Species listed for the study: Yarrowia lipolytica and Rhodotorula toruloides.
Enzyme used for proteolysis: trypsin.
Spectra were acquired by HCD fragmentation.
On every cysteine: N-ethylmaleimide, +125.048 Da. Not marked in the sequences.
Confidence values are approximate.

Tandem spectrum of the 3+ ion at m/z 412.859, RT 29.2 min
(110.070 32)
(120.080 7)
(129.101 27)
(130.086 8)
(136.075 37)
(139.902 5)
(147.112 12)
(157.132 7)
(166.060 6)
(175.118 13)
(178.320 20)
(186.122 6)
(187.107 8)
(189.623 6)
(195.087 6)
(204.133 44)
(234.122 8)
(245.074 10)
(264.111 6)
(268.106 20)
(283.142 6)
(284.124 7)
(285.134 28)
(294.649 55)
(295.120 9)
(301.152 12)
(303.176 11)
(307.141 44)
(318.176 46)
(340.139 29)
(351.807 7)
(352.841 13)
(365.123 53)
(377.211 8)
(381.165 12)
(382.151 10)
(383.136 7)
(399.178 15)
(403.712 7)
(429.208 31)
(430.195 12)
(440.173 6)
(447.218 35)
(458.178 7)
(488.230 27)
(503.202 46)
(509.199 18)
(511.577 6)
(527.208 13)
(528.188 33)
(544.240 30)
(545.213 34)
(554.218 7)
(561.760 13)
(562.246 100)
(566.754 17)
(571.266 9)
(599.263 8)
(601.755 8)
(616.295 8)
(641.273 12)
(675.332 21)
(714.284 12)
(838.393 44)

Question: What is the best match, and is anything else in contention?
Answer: NFHYIDENGK
Certainty: 99%
Alternative assignments: nothing close

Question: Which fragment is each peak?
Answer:
ion	m/z
b4	562.246
y3	318.176
y7	838.393
y2	204.133
Imm-Y	136.075
y4	447.218
b4-NH3	545.213
Imm-H	110.070
y4-H2O	429.208
b4-H2O	544.240
int FH	285.134
y1-H2O	129.101
y8(2+)	488.230
b5	675.332
b3	399.178
y9(2+)	561.760
y4-NH3	430.195
y1	147.112
y3-NH3	301.152
b3-H2O	381.165
b3-NH3	382.151
a2	234.122
y1-NH3	130.086
y2-NH3	187.107
Imm-F	120.080
y2-H2O	186.122